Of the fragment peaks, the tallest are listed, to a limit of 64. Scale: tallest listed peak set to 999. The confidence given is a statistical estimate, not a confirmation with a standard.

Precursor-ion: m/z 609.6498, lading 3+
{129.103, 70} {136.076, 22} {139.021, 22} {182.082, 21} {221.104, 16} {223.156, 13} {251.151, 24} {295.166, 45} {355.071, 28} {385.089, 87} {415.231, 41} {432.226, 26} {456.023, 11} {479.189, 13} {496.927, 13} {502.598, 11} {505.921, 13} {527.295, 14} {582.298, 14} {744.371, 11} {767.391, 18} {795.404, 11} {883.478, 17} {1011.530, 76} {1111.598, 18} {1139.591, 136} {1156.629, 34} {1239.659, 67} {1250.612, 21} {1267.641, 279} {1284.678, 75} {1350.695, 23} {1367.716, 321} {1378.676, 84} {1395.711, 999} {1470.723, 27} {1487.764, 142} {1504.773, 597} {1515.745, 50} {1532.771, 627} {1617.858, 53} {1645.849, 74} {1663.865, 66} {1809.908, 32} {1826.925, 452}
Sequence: RQIEREAQQQQHLY 99%
Modifications: none; Formula: C77H123N27O25; Bond coverage: 8 of 13
Assigned peaks: {"136.08": "Imm-Y", "182.08": "y1", "223.16": "int. HL-CO", "251.15": "int. HL", "295.17": "y2", "432.23": "y3", "527.30": "b4", "795.40": "b6-NH3", "883.48": "b7", "1011.53": "b8", "1111.60": "a9", "1139.59": "b9", "1239.66": "a10", "1267.64": "b10", "1367.72": "a11", "1378.68": "b11-NH3", "1395.71": "b11", "1504.77": "a12", "1515.75": "b12-NH3", "1532.77": "b12", "1617.86": "a13", "1645.85": "b13", "1826.93": "prec"}

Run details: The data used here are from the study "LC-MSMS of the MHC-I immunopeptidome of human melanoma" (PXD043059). Taxonomy: Homo sapiens. Conditions of this sample: extract: MHC class I immunoprecipitated peptides. The workflow contained no protease digestion step. Spectrometer: orbitrap.